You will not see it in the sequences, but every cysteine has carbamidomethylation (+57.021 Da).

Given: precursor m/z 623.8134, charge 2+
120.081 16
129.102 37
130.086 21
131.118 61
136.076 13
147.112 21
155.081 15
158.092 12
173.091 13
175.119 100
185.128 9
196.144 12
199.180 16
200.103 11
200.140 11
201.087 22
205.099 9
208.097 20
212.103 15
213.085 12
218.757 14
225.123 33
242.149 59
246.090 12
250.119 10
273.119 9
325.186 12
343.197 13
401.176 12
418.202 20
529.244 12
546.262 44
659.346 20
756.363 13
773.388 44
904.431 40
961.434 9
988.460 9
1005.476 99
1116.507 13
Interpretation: IQTMNIQQDR
Confidence: 99%
Modifications: none; Chemical formula: C50H87N17O18S; Monoisotopic mass: 1245.6136 Da; Bond coverage: 7 of 9; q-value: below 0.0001; Protein: Protein HflC (hflC, B4F269)
Labelled peaks:
120.081 16 ?
129.102 37 ?
130.086 21 ?
131.118 61 ?
136.076 13 ?
147.112 21 ?
155.081 15 ?
158.092 12 y1-17
173.091 13 ?
175.119 100 y1
185.128 9 ?
196.144 12 ?
199.180 16 ?
200.103 11 ?
200.140 11 ?
201.087 22 ?
205.099 9 ?
208.097 20 ?
212.103 15 ?
213.085 12 ?
218.757 14 ?
225.123 33 b2-17
242.149 59 b2
246.090 12 int(MN)
250.119 10 ?
273.119 9 y2-17
325.186 12 b3-18
343.197 13 b3
401.176 12 y3-17
418.202 20 y3
529.244 12 ?
546.262 44 y4
659.346 20 y5
756.363 13 y6-17
773.388 44 y6
904.431 40 y7
961.434 9 ?
988.460 9 ?
1005.476 99 y8
1116.507 13 y9-17

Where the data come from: The study covers Candida albicans and Proteus mirabilis HI4320. Sample details: strain: HI4320; medium: KBM cell culture medium; treatment: none (unconditioned medium); time: 5 h. Protein digestion was performed with trypsin. MS used: Q Exactive HF.